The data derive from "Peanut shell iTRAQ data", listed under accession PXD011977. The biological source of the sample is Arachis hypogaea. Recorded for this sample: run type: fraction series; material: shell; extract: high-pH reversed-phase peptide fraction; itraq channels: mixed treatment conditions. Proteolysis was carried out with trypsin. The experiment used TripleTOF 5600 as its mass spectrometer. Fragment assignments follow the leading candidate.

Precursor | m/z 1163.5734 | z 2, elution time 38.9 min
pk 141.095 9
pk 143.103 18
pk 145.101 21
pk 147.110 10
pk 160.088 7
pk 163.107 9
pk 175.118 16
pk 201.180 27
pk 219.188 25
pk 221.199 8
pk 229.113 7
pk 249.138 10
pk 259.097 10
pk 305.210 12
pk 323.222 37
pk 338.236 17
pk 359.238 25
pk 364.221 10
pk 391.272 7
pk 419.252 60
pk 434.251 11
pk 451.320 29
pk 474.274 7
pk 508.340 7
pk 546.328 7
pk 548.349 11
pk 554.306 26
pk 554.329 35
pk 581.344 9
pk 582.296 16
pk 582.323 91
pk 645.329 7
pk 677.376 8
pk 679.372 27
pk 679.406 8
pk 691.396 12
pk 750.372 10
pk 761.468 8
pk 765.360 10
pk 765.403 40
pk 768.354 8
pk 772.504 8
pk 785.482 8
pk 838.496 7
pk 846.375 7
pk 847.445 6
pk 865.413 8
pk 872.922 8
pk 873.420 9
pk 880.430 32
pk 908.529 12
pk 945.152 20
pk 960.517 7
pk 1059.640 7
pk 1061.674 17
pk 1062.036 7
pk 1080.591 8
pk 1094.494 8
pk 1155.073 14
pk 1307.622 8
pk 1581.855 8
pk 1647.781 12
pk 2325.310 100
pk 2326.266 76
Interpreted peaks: {"175.118": "y(1)", "359.238": "y(3)", "474.274": "y(4)", "765.403": "y(7)", "880.430": "y(8)", "1094.494": "y(10)", "1647.781": "y(15)", "872.922": "y(16)++", "419.252": "b(1)", "582.323": "b(2)", "679.372": "b(3)", "554.329": "a(2)", "1155.073": "prec-NH3++", "873.420": "y(16)++ iso1"}
Candidate peptides: {"[iTRAQ8plex]-NYPPPMEVVDDYGADALR": "confident, 99%"}
Molecular formula: C96[13C]7H156N25[15N]O33S
Explained intensity: 34%
Precursor neutral mass: 2325.132 Da